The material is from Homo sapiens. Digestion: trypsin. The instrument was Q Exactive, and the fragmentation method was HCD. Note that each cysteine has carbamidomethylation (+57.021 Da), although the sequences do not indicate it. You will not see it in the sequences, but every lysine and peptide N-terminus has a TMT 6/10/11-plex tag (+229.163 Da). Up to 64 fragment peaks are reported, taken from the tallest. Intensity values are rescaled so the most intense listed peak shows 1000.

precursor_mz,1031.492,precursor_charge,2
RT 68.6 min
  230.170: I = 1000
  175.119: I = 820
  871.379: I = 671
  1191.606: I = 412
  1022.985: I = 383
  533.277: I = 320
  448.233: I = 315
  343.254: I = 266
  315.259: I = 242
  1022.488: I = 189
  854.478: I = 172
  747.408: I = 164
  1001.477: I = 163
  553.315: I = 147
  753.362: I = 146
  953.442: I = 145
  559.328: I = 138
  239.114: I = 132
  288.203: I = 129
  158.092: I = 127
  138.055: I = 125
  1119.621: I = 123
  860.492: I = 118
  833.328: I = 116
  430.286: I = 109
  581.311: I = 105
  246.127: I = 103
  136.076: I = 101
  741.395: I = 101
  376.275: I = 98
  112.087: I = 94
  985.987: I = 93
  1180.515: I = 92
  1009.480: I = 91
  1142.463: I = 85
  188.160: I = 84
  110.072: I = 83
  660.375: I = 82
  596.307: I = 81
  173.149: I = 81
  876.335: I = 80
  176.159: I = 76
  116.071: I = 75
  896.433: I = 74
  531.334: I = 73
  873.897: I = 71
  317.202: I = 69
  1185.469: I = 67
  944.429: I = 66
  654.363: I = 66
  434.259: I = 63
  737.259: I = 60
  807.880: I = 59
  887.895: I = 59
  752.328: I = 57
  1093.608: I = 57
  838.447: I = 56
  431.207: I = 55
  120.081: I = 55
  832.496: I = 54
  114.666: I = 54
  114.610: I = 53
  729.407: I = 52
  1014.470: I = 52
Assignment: unassigned
Neutral mass: 2060.969 Da